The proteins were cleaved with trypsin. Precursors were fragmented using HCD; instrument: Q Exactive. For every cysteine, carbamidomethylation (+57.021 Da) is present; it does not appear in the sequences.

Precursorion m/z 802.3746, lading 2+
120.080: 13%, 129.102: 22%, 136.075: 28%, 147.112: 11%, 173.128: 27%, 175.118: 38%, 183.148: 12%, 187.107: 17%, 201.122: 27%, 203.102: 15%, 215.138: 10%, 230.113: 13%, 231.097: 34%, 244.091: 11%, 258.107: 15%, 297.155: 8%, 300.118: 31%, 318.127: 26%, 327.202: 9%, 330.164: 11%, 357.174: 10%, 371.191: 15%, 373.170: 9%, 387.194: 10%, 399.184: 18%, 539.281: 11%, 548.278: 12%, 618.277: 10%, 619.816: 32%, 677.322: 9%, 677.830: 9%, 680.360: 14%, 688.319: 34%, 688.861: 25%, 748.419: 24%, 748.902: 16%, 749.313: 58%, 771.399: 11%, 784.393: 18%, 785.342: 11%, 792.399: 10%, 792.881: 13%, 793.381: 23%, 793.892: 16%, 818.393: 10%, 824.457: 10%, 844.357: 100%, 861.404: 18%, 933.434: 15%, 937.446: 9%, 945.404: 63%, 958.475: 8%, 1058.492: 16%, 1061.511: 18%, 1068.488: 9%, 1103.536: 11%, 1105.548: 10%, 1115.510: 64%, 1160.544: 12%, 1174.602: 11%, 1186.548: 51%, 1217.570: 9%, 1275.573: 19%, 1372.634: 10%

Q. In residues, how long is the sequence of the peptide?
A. Its length is 15 residues.

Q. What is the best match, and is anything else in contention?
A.
1. SLQDGGLDTVEANER: 99%

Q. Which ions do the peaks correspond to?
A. 175.118 -> y1; 618.277 -> y5; 818.393 -> y7; 1103.536 -> y10; 1160.544 -> y11; 1275.573 -> y12; 201.122 -> b2; 1115.510 -> b11; 1186.548 -> b12; 173.128 -> a2; 793.381 -> precursor-H2O++; 330.164 -> internal LDT; 357.174 -> internal LQD

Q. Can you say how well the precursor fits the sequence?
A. Calc. m/z 802.3815, error -8.7 ppm.

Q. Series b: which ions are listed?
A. b2, b11 and b12.

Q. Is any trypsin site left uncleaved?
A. No, none.

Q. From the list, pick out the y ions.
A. y1, y5, y7, y10, y11 and y12.